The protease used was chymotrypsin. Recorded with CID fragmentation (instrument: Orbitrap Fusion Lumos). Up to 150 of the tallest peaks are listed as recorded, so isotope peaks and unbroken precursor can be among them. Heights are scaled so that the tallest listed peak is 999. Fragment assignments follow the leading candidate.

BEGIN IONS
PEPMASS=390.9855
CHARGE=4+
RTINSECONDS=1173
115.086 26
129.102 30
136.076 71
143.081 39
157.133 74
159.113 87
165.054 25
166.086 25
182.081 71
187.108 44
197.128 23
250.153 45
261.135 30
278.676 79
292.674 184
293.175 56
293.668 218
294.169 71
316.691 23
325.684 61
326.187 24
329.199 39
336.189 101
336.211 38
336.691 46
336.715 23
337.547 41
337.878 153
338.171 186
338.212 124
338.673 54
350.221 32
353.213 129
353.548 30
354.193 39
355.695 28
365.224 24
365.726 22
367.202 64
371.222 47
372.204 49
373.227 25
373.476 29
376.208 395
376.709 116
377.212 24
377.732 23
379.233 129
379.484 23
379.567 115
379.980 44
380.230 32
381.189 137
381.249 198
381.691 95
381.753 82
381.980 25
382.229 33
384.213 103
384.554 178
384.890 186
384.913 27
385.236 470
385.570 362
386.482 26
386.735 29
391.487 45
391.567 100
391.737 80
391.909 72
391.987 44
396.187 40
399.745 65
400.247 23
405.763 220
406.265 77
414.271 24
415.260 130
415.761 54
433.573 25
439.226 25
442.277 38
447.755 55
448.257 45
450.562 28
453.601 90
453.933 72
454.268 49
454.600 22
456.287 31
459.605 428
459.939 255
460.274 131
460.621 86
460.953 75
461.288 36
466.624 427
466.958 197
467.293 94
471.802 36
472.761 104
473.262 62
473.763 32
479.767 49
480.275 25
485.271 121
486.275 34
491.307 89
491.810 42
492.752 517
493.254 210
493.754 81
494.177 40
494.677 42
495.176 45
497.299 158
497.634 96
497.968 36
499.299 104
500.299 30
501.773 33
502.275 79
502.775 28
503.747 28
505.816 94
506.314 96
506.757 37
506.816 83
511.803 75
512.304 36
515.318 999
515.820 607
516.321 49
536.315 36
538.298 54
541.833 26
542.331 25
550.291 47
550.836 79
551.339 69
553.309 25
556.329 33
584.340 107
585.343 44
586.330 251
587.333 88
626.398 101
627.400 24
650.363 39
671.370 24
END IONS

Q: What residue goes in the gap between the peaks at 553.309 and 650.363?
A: The spacing comes out at 97.054. That corresponds to proline (P), residue mass 97.053.

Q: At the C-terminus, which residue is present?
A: Tyrosine (Y)

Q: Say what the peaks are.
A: 182.081 is y1, 553.309 is y4, 650.363 is y5, 325.684 is y5(2+), 376.208 is y6(2+), 459.605 is y11(3+), 497.299 is y12(3+), 373.227 is y12(4+), 405.763 is b7(2+), 456.287 is b8(2+), 460.621 is b12(3+), 367.202 is y6-H2O(2+), 538.298 is y9-NH3(2+), 157.133 is a2, 386.482 is precursor-H2O(4+), 136.076 is imm(Y), 326.187 is y5(2+) 13C, 373.476 is y12(4+) 13C, 376.709 is y6(2+) 13C, 377.212 is y6(2+) 13C2, 386.735 is precursor-H2O(4+) 13C, 406.265 is b7(2+) 13C, 459.939 is y11(3+) 13C, 460.274 is y11(3+) 13C2, 460.953 is b12(3+) 13C, 461.288 is b12(3+) 13C2, 497.634 is y12(3+) 13C, 497.968 is y12(3+) 13C2

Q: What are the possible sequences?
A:
  ALKRILDTPSRKY | 99%